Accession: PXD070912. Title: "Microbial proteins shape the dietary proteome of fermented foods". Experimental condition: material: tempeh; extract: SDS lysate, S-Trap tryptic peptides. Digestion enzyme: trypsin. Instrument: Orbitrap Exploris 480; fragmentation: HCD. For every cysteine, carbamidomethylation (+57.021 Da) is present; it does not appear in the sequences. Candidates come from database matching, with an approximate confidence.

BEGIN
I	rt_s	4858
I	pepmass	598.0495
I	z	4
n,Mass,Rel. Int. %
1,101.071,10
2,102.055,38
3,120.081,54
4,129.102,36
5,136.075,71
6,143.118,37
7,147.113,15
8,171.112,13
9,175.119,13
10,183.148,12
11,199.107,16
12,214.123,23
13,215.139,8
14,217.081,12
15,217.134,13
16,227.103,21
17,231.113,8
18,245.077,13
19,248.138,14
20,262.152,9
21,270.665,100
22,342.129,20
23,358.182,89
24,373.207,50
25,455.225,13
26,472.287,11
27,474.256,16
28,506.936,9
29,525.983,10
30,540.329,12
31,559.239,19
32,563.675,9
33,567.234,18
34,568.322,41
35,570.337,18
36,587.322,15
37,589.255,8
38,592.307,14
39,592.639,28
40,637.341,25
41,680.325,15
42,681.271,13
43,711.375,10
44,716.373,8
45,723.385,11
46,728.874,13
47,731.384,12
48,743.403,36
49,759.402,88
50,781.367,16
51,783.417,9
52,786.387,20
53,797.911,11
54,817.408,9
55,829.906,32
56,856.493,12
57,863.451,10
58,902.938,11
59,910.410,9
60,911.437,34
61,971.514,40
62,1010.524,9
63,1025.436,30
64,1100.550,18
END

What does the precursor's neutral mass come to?
(m/z − 1.00728) × 4 = 2388.169 Da.

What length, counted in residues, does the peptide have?
20 residues long.

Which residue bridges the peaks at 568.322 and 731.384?
Spacing 163.062 -> tyrosine (Y), residue mass 163.063.

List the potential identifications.
SRNPIYSN(deam)NFGKFFEITPEK [fairly confident, 85%]; alternatively SRNPIYSNN(deam)FGKFFEITPEK [doubtful, 10%]

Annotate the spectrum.
imm E (102.055), imm F (120.081), y1-H2O+ (129.102), imm Y (136.075), y1+ (147.113), b3+ (358.182), y3+ (373.207), y4+ (474.256), a5+ (540.329), b5+ (568.322), y12++ (728.874), b6+ (731.384), y13++ (786.387), y14++ (829.906), y7+ (863.451), y15++ (911.437), y8+ (1010.524)

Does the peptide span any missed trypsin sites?
The count is 2, after R2 and K12.

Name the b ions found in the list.
b3, b5 and b6.